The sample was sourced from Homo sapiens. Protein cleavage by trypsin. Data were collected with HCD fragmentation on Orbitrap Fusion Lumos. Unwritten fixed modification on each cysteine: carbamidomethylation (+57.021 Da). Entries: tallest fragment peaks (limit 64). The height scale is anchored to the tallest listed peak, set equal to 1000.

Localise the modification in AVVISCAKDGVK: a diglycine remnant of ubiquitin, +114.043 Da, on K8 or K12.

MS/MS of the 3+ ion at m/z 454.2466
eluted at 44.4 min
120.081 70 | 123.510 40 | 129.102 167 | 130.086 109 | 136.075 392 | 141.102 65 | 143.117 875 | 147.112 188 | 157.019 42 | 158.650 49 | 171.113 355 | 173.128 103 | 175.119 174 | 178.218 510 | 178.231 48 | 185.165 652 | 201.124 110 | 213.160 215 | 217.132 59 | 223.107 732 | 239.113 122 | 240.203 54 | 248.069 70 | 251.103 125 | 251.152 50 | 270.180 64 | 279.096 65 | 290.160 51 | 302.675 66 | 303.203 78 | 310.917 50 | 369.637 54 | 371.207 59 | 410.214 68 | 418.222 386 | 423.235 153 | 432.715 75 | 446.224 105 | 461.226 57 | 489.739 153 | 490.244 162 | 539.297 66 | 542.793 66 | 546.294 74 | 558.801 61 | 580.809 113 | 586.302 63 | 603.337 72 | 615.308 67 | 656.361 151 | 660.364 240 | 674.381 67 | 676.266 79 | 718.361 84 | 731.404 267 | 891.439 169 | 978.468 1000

K8 is the site: AVVISCAK(+114.04)DGVK. Ion evidence (y1 at 147.112, y3 at 303.203 and y4 at 418.222) fits K8, not K12.

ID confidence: confident, 99%
Fragment matches:
978.468 y8
143.117 a2
185.165 int. VI-CO
418.222 y4
171.113 b2
731.404 y6
660.364 y5
213.160 int. VI
147.112 y1
891.439 y7
129.102 y1-H2O
490.244 y8²⁺ 13C
489.739 y8²⁺
201.124 int. IS
130.086 y1-NH3
446.224 y7²⁺
173.128 int. IS-CO
303.203 y3
248.069 int. SC
270.180 b3